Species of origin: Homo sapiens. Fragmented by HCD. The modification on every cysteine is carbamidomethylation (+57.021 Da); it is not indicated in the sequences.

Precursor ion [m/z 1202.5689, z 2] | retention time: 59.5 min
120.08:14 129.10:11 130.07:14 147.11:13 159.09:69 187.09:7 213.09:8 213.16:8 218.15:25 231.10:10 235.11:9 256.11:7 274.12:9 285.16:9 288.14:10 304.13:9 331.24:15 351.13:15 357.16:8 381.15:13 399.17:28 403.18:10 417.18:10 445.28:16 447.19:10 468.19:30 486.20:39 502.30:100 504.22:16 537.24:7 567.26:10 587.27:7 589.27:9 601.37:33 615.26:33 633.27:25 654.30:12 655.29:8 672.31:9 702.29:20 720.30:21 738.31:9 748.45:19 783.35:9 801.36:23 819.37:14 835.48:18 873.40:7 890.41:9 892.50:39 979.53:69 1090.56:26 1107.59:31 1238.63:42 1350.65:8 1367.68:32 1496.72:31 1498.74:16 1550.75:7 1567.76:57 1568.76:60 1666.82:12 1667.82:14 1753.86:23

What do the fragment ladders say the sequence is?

Neutral mass 2403.123 Da (precursor m/z 1202.5689, 2+).

y ions: C-terminus first, starting mass water plus a proton (19.018):
y1 147.11: +128.09 = K
y2 218.15: +71.04 = A
y3 331.24: +113.09 = L/I
y4 445.28: +114.04 = N
y5 502.30: +57.02 = G
y6 601.37: +99.07 = V
y7 748.45: +147.08 = F
y8 835.48: +87.03 = S
y9 892.50: +57.02 = G
y10 979.53: +87.03 = S
y11 1107.59: +128.06 = Q
y12 1238.63: +131.04 = M
y13 1367.68: +129.05 = E
y14 1496.72: +129.04 = E
y15 1567.76: +71.04 = A
y16 1666.82: +99.06 = V
y17 1753.86: +87.04 = S
Interval from the last y ion to the full peptide (MH+): 650.27 = a gap (residues unknown)

The b-ion series, read from the N-terminus, with a start of 1.007 (one proton):
b2 231.10: +230.09 = a gap that may be E + T, or M + V (this step gives no order)
b3 417.18: +186.08 = W
b4 504.22: +87.04 = S
b6 738.31: +234.09 = a gap that may be A + Y, or F + S (this step gives no order)

Across the two ladders, b 504.22 to the complement of y 1753.86: 147.06 = F

Partial sequence: <230.09>WSFSVAEEMQSGSFVGNLAK. Each L may be isoleucine.

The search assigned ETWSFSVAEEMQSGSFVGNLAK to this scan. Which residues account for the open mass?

The gap of 230.09 is ET, calculated 230.090.
Peptide mass: 2403.105 Da (calculated).

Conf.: confident, 99%
Annotation: 502.30: y5, 159.09: imm. W, 979.53: y10, 1568.76: y15 M+1, 1567.76: y15, 1238.63: y12, 892.50: y9, 486.20: b4-H2O, 601.37: y6, 1367.68: y13, 1496.72: y14, 1107.59: y11, 399.17: b3-H2O, 1090.56: y11-NH3, 633.27: b5-H2O, 218.15: y2, 1753.86: y17, 720.30: b6-H2O, 748.45: y7, 835.48: y8, 504.22: b4, 445.28: y4, 331.24: y3, 1667.82: y16 M+1, 120.08: imm. F, 819.37: b7-H2O, 147.11: y1, 1666.82: y16, 129.10: y1-H2O, 231.10: b2, 288.14: internal TW, 417.18: b3, 285.16: internal GNL, 890.41: b8-H2O, 738.31: b6, 274.12: internal WS, 235.11: internal SF, 213.09: b2-H2O, 1350.65: y13-NH3, 256.11: internal WS-H2O